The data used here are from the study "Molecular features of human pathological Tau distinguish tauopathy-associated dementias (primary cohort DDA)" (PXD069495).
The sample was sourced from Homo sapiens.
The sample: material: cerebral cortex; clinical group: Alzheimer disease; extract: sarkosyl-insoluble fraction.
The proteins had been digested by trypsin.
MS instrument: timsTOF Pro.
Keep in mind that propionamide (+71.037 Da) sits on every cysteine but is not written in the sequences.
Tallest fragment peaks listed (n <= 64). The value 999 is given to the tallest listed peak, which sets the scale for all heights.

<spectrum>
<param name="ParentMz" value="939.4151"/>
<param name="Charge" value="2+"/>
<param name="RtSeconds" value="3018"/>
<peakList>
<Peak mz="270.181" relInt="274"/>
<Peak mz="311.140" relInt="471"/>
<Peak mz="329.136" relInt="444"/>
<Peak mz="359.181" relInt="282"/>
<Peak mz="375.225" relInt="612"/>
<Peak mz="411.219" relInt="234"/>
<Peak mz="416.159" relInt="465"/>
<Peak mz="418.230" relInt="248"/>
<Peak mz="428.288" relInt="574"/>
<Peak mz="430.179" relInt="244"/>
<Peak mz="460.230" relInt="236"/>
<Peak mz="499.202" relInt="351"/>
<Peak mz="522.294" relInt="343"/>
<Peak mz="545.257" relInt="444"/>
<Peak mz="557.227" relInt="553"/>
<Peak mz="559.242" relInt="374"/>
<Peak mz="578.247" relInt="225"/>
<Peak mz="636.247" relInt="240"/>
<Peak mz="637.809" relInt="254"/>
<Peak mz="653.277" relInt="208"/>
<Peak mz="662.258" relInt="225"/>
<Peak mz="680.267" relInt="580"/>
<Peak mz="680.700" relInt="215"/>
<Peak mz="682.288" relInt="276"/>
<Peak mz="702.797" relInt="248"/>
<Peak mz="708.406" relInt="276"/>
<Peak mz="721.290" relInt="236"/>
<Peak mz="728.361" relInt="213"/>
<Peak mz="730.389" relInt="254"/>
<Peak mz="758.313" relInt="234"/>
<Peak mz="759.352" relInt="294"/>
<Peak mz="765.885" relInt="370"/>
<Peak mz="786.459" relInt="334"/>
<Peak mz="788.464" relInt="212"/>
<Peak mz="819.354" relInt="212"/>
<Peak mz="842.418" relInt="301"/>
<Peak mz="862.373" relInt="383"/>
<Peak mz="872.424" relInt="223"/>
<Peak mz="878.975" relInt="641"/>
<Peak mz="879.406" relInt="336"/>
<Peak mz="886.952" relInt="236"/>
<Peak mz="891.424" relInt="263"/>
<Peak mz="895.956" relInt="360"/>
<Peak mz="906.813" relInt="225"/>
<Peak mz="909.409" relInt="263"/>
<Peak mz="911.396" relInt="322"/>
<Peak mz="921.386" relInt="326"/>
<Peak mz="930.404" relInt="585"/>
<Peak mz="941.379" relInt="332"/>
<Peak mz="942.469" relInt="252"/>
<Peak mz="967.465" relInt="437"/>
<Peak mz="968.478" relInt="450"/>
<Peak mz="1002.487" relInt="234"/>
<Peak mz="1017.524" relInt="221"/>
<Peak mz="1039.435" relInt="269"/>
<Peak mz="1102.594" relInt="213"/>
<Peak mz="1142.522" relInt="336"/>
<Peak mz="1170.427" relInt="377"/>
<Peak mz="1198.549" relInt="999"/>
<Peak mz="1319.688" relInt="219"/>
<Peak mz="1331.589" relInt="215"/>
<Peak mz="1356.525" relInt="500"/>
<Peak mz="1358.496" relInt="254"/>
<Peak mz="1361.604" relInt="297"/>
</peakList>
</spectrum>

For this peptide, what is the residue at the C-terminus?
Lysine, written K.

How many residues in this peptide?
Length: 17 residues.

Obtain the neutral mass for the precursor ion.
1876.816 Da = 2 × (m/z − 1.00728).

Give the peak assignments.
375.23 -> y3+ +EVK, 522.29 -> y4+ +F, 708.41 -> y6+ +SV, 967.47 -> y9+ +GSD, 1198.55 -> y11+ +GC, 1361.60 -> y12+ +Y, 862.37 -> y15++ +CST, 416.16 -> b4+, 680.27 -> b6+ +TY, 1170.43 -> b11+, 1356.53 -> b13+ +SV, 499.20 -> b5-H2O+, 662.26 -> b6-H2O+, 930.40 -> p-H2O++

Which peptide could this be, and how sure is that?
GPCSTYGCGSDSVFEVK (very strong, 99%)

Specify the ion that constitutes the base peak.
The peak at m/z 1198.549 is the ion y11+, which here means the last 11 residues (GCGSDSVFEVK), charge 1+.

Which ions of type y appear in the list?
y3, y4, y6, y9, y11, y12 and y15.

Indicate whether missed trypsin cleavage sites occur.
No.